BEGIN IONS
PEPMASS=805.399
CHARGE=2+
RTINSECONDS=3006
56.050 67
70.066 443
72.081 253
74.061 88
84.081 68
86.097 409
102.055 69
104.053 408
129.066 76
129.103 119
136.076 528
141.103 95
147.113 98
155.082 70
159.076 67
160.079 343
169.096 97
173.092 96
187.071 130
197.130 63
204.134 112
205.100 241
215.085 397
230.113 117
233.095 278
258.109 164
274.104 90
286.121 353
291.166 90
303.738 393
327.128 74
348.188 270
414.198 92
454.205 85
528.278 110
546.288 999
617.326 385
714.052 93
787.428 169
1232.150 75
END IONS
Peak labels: {"y1 +K": 147.113, "y2 +G": 204.134, "y3 +S": 291.166, "y4 +G": 348.188, "y6 +PT": 546.288, "y7 +A": 617.326, "y9 +GL": 787.428, "b2 +MT": 233.095, "y1-H2O": 129.103, "y6-H2O": 528.278, "b2-H2O": 215.085, "b3-H2O": 286.121, "a2": 205.100, "int AG": 129.066, "int AP-CO": 141.103, "int TA-H2O": 155.082, "int TG": 159.076, "int AP": 169.096, "int TA": 173.092, "int GE": 187.071, "int TAG": 230.113, "int AGE": 258.109, "int GES": 274.104, "immonium P": 70.066, "immonium V": 72.081, "immonium T": 74.061, "immonium K-NH3": 84.081, "immonium L/I": 86.097, "immonium E": 102.055, "immonium M": 104.053}
Best hit: MTAGESVFGLAPTGSGK, 99%
Mods: none
Formula: C69H112N18O24S
Observed mass: 1608.783 Da

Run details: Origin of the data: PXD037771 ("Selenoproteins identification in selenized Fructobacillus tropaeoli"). The biological material was derived from Fructobacillus tropaeoli. Recorded for this sample: strain: CRL 2034; material: cell-free extract; medium: MRSf; time: 24 h growth; extract: size-exclusion chromatography selenium peak fraction, trypsin digest. Cleaved with trypsin. The measurements used Q Exactive HF as the mass spectrometer and HCD for fragmentation.